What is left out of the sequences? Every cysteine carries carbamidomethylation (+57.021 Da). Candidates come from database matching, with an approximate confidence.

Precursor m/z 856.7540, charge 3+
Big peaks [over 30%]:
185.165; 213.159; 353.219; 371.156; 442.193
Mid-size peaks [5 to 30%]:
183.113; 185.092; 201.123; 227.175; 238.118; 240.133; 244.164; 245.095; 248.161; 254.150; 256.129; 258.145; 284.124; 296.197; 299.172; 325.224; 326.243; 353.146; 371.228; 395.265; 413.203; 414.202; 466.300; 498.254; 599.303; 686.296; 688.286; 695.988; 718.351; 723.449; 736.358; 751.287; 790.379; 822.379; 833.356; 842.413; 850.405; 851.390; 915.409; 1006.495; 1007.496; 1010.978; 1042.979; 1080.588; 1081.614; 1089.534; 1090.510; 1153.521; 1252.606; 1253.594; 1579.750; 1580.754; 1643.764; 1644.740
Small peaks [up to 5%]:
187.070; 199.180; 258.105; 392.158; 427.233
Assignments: 183.113 = int IS-H2O | 185.092 = int PS | 185.165 = a2 | 187.070 = int AD | 199.180 = int II-CO | 201.123 = int IS | 213.159 = b2 | 227.175 = int II | 238.118 = int SAP-H2O | 245.095 = int PM[+15.9949] | 248.161 = y2 | 256.129 = int SAP | 284.124 = int DAP | 326.243 = b3 | 371.156 = int PSAD | 395.265 = b4-H2O | 442.193 = int PSADA | 466.300 = b5-H2O | 498.254 = y4 | 599.303 = y5 | 718.351 = y6-H2O | 736.358 = y6 | 790.379 = y14-CH4SO²⁺ | 822.379 = y14²⁺ | 850.405 = y7 | 915.409 = y16²⁺ | 1006.495 = y9 | 1010.978 = y19-CH4SO²⁺ | 1042.979 = y19²⁺ | 1089.534 = y10-CH4SO | 1153.521 = y10 | 1252.606 = y11 | 1579.750 = y14-CH4SO | 1643.764 = y14
Leading candidate: VIISAPSADAPM[+15.9949]FVM[+15.9949]GVNHTSYTK
Estimated confidence: very strong, 99%
Formula: C113H178N28O36S2 | Backbone bonds with an ion: 13 of 23 | Neutral mass: 2567.240 Da

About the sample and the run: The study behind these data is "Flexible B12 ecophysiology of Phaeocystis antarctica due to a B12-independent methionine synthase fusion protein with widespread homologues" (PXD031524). Origin (species): Phaeocystis antarctica. The sample was digested using trypsin. The data come from Q Exactive.